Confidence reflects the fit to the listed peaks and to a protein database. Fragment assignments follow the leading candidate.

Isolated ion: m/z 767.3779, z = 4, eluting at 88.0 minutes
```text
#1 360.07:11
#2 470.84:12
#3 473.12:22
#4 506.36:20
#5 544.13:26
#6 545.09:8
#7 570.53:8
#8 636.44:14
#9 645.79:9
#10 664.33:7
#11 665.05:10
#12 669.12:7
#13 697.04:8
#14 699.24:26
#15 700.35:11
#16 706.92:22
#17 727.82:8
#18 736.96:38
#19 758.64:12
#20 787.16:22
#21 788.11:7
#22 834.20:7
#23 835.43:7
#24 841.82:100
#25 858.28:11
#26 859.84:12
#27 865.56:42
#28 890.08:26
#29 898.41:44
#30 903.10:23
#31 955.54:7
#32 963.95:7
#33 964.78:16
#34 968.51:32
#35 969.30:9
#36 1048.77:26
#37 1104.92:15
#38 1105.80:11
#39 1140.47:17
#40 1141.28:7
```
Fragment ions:
y3 +NAR	360.07
y4 +I	473.12
y5 +A	544.13
y7 +NE	787.16
y8 +A	858.28
y15 2+	834.20
y17 2+ +GA	898.41
y18 2+ +M	963.95
b6 2+	470.84
b7 2+ +A	506.36
b8 +E	1140.47
b16 2+	968.51
b17 2+ +C(cam)	1048.77
b18 2+ +I	1104.92
y5 isotope	545.09
y7 isotope	788.11
b8 isotope	1141.28
Candidates, best first:
1. (tmt)-PAWLWGAEMGANEHGVC(cam)IANEAINAR (0.90)
Modified residues: a TMT 6/10/11-plex tag on the N-terminus and carbamidomethylation on C17; Error: +0.7 ppm; Share of listed intensity explained: 40%; Bonds covered: 12 of 25; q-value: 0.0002; Source protein: Secernin-1 (Scrn1, Q9CZC8); Measured neutral mass: 3065.482 Da; Residues whose order the peaks leave open: P1-G6, G10-A11, N12-V16, N20-E21, N24-R26

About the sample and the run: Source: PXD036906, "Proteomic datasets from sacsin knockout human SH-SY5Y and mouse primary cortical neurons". Organism(s): Mus musculus. enzyme=trypsin. Spectra were acquired by CID fragmentation. Low-resolution MS/MS; allow 0.5 m/z on fragment masses.